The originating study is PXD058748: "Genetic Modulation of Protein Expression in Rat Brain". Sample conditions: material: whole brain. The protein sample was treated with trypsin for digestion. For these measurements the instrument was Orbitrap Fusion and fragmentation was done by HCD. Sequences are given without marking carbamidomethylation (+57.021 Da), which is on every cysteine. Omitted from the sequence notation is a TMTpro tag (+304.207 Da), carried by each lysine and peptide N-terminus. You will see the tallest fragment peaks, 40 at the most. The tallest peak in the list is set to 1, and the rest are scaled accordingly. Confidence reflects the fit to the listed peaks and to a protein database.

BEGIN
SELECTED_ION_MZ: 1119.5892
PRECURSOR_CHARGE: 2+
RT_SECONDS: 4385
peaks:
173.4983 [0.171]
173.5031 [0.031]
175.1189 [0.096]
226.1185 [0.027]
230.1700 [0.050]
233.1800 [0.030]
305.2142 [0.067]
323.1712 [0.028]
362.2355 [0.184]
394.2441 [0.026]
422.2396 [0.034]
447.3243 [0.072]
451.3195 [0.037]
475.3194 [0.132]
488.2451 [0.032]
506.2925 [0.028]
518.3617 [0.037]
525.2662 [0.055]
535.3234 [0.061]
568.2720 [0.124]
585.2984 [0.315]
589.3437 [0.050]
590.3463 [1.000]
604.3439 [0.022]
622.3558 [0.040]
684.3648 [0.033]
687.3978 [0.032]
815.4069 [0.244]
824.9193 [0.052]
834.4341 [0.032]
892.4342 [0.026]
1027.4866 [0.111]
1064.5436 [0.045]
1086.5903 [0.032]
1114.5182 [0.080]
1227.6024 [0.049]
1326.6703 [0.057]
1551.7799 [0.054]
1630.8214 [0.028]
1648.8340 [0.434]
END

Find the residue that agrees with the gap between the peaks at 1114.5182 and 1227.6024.
gap=113.0842; residue=leucine or isoleucine (L/I); residue mass=113.0841

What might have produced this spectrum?
GIDPPQVLSPDMVPPSER (0.99)

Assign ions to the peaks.
m/z 590.35: b(3)+
m/z 1648.83: y(15)+
m/z 585.30: y(5)+
m/z 815.41: y(7)+
m/z 362.24: b(1)+
m/z 475.32: b(2)+
m/z 568.27: y(5)-NH3+
m/z 1027.49: y(9)+
m/z 175.12: y(1)+
m/z 1114.52: y(10)+
m/z 447.32: a(2)+
m/z 305.21: whole tag
m/z 535.32: int PPQVL
m/z 1326.67: y(12)+
m/z 1551.78: y(14)+
m/z 824.92: y(15)++
m/z 1227.60: y(11)+
m/z 622.36: int PPQVLS
m/z 422.24: int PPQV
m/z 684.36: y(6)+
m/z 488.25: y(4)+
m/z 687.40: b(4)+
m/z 1630.82: y(15)-H2O+
m/z 323.17: int PPQ
m/z 226.12: int PQ

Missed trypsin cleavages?
No.

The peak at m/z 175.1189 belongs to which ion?
You are looking at y(1)+ at m/z 175.1189, which corresponds to the last residue (R), charge 1+.

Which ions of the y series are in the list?
y1, y4, y5, y6, y7, y9, y10, y11, y12, y14 and y15.